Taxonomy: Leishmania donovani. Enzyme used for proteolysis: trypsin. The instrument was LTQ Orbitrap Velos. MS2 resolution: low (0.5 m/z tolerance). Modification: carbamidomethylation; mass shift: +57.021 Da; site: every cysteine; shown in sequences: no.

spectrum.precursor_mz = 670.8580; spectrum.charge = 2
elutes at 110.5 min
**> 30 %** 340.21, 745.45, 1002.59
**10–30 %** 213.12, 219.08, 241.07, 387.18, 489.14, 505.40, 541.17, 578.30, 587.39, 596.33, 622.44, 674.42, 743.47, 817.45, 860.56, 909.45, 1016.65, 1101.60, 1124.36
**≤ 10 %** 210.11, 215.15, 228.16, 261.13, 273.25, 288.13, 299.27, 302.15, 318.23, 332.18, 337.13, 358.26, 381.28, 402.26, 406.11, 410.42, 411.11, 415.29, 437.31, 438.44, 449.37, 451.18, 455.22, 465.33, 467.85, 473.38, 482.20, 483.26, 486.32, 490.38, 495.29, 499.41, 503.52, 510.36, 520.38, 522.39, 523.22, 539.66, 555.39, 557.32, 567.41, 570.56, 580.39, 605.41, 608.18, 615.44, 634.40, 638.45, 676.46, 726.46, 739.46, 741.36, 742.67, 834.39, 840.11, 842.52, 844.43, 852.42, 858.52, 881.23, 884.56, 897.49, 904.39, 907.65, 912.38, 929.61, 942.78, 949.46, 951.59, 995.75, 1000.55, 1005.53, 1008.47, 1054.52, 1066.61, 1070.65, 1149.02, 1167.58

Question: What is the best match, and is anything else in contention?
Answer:
1. FAYTLASNANLR - confident, 99%

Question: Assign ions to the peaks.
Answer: 745.45 -> y7; 578.30 -> b5-H2O; 596.33 -> b5; 674.42 -> y6; 587.39 -> y5; 219.08 -> b2; 483.26 -> b4; 288.13 -> y2; 402.26 -> y3; 726.46 -> a7; 858.52 -> y8; 473.38 -> y4; 465.33 -> b4-H2O

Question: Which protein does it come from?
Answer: NUDIX domain family protein (CGC21_9295, A0A3S5H5F7), residues 77 to 88; it is shared, with other genes numbering 2.

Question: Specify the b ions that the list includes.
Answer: b2, b4 and b5.

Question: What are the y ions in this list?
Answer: y2, y3, y4, y5, y6, y7 and y8.